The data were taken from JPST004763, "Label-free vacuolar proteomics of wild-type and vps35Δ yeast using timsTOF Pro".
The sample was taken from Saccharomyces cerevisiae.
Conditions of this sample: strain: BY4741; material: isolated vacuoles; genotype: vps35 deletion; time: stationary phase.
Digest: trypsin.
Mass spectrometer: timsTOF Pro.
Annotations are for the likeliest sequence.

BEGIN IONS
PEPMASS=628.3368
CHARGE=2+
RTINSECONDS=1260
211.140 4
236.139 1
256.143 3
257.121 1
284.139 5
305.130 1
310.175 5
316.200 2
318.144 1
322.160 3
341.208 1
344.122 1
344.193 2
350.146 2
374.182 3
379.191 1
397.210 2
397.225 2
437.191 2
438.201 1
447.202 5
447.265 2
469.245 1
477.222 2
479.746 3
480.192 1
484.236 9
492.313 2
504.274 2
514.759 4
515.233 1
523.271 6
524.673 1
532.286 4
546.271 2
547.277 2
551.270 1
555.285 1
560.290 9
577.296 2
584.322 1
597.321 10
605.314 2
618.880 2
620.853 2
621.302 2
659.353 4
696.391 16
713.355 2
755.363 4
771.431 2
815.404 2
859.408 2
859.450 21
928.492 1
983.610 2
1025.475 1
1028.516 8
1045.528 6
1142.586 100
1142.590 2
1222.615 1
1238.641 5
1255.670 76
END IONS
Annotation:
ion	m/z
b2	211.14
y2	310.18
y3-18	379.19
y3	397.21
b3	397.23
internal PWY	447.20
y4	484.24
y8-17^2	514.76
y8^2	523.27
internal PWYV	546.27
b4	560.29
y5	597.32
b5	659.35
y6	696.39
y7	859.45
b8-18	928.49
y8-17	1028.52
y8	1045.53
y9	1142.59
precursor	1255.67
Plausible peptides:
1) LPWYVLSSYK (confidence 0.99)
PTMs: none
Theoretical neutral mass: 1254.6649 Da
From protein: Bax inhibitor 1 (BXI1, P48558)
Protein positions: 135-144
Species: Saccharomyces cerevisiae
Stretches of unproven order: Y9-K10